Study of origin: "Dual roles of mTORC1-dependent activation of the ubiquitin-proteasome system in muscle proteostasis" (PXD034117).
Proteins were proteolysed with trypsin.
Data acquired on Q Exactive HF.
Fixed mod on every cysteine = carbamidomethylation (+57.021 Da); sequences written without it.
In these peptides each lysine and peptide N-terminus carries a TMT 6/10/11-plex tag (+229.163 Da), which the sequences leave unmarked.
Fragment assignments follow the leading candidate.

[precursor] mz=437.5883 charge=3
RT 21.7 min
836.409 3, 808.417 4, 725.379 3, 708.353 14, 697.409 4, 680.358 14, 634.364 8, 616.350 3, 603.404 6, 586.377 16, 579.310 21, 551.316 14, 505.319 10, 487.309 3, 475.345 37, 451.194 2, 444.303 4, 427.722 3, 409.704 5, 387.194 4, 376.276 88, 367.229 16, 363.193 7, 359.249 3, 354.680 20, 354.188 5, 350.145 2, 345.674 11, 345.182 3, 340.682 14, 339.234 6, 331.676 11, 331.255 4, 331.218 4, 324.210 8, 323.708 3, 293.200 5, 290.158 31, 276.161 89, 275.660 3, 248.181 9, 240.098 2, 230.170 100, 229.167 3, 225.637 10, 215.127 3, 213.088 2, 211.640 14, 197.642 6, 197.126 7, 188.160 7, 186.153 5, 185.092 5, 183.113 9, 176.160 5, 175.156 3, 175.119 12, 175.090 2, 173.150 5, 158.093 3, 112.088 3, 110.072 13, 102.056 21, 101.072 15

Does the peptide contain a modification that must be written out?
No.

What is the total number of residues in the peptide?
It contains 7 residues.

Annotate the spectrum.
376.28 → y1
475.35 → y2
603.40 → y3
359.25 → y1-NH3
586.38 → y3-NH3
101.07 → immonium Q
102.06 → immonium E
230.17 → tag ion

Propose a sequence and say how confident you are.
YGEEQVK
P(correct): 85%

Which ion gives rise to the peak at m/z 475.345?
You are looking at y2 at m/z 475.345, which corresponds to the last 2 residues (VK), charge 1+.